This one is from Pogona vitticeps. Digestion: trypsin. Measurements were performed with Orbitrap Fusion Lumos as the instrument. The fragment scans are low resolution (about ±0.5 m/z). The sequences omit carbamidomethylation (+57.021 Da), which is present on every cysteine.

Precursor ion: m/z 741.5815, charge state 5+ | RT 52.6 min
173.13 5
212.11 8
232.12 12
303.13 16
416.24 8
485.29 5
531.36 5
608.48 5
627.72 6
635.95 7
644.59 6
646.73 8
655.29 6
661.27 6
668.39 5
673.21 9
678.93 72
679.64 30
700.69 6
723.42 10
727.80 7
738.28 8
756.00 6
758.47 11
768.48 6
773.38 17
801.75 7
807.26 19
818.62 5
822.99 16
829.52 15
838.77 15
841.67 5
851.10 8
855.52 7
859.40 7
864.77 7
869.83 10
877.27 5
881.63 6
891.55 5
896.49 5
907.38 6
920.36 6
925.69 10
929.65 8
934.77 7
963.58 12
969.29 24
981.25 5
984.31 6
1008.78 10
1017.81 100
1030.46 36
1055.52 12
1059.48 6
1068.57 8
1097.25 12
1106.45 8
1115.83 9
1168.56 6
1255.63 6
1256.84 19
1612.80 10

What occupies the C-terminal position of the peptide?
R (arginine).

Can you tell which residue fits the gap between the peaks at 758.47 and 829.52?
The separation is 71.05, consistent with alanine (A) at residue mass 71.04.

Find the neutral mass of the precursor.
The calculation (m/z − 1.00728) × 5 returns 3702.871 Da.

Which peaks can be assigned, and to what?
m/z 531.36: y_4
m/z 758.47: y_6
m/z 829.52: y_7
m/z 1612.80: y_15
m/z 807.26: y_15++
m/z 969.29: y_18++
m/z 1017.81: y_19++
m/z 678.93: y_19+++
m/z 1115.83: y_21++
m/z 838.77: y_24+++
m/z 963.58: y_27+++
m/z 1030.46: y_29+++
m/z 232.12: b_2
m/z 303.13: b_3
m/z 1255.63: y_11-H2O
m/z 1008.78: y_19-H2O++
m/z 485.29: b_5-H2O
m/z 1097.25: y_31+++ or b_32+++

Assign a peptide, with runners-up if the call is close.
  ACALSIAESCKPGEPVPPVKPNAGEESVANLDKLR: 0.99